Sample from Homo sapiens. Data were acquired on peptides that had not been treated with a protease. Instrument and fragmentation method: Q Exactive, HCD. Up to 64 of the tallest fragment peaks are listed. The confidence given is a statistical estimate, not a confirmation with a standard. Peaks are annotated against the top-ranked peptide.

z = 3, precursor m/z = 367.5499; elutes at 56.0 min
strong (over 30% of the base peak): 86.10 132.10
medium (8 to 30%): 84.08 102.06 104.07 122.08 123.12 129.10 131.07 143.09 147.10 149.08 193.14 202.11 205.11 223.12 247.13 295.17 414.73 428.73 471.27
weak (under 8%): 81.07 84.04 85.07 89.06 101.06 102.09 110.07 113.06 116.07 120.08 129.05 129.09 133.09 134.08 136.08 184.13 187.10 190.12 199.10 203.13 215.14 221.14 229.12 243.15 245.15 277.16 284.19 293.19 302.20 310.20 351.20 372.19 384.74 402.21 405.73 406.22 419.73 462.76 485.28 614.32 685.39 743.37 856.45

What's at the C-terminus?
Leucine or isoleucine [L/I].

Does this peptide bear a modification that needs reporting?
None to report.

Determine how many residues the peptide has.
Number of residues: 9.

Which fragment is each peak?
84.04 imm. E-H2O | 84.08 imm. K-NH3 | 86.10 imm. L/I | 102.06 imm. E | 132.10 y1 | 372.19 b6²⁺ | 419.73 b7-H2O²⁺ | 428.73 b7²⁺ | 485.28 b4 | 614.32 b5 | 743.37 b6 | 856.45 b7

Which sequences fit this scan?
1. REKAEELLL (prob. 98%)

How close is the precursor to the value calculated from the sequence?
The expected m/z is 367.5485, making the error +3.8 ppm.

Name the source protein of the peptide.
Src-like-adapter 2 (SLA2, Q9H6Q3), residues 101 to 109.